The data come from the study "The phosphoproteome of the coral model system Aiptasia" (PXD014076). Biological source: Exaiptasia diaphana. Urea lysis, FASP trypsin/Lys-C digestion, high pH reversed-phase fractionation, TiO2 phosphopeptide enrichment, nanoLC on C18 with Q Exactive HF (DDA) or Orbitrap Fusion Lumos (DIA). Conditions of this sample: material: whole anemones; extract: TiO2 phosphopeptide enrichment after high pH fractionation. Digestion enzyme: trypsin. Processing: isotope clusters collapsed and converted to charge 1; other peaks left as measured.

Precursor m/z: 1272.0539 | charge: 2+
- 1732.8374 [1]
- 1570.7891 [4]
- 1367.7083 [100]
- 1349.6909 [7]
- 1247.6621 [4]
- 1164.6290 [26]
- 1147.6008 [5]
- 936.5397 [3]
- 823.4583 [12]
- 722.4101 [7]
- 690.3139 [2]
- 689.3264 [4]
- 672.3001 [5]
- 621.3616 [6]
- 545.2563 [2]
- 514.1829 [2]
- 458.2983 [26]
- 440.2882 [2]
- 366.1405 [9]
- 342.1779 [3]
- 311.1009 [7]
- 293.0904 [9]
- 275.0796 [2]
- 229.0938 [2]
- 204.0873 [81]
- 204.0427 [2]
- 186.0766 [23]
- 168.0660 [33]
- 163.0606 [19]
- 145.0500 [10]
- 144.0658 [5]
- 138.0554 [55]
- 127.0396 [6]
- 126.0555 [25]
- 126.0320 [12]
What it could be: {"NN(HexNAc2Hex6)ITTYPTIK": "very likely, 90%"}
Chemical formula: C104H171N15O57; Intensity explained: 77%; Taxon: Exaiptasia diaphana
Fragment annotation: 138.0554 is HexNAc fragment oxonium | 144.0658 is HexNAc fragment oxonium | 168.0660 is HexNAc-2H2O oxonium | 186.0766 is HexNAc-H2O oxonium | 204.0873 is HexNAc oxonium | 229.0938 is b2 | 342.1779 is b3 | 366.1405 is HexHexNAc oxonium | 440.2882 is y4-H2O | 458.2983 is y4 | 621.3616 is y5 | 689.3264 is b6-H2O | 690.3139 is b6-NH3 | 722.4101 is y6 | 823.4583 is y7 | 936.5397 is y8 | 1164.6290 is Y0 | 1367.7083 is Y1 | 1570.7891 is Y2 | 1732.8374 is Y3